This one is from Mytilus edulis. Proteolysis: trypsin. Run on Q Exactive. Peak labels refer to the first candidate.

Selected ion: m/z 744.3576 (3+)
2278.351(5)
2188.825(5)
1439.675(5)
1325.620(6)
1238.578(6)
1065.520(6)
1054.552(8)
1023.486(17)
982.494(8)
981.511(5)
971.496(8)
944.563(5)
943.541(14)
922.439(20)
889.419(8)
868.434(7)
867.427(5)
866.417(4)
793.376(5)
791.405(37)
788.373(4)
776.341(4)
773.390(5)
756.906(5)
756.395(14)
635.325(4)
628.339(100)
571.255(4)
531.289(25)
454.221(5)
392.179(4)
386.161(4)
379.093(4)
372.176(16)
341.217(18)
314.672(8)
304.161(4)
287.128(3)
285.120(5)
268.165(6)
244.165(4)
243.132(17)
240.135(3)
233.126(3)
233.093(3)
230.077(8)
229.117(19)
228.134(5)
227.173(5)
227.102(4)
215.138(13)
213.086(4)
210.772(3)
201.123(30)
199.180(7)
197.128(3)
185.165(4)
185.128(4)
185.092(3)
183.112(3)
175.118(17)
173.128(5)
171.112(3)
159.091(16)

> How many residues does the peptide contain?
21 residues.

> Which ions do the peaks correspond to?
| m/z | ion |
|---|---|
| 628.339 | y6 |
| 791.405 | y7 |
| 201.123 | a2 |
| 531.289 | y5 |
| 922.439 | y8 |
| 229.117 | b2 |
| 175.118 | y1 |
| 1023.486 | y9 |
| 314.672 | y6 2+ |
| 889.419 | b8-NH3 |
| 268.165 | int PGI |
| 1238.578 | y12 |
| 1325.620 | y13 |
| 793.376 | b7 |
| 773.390 | y7-H2O |
| 776.341 | b7-NH3 |
| 392.179 | b3 |
| 185.128 | int IA |
| 171.112 | int GI |
| 233.093 | int TM |

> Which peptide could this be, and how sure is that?
DLYSNTVLSGGTTMYPGIADR (99%)

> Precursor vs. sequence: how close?
Theoretical m/z 744.3598; mass error -3.0 ppm.

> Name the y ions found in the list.
y1, y5, y6, y7, y8, y9, y12 and y13.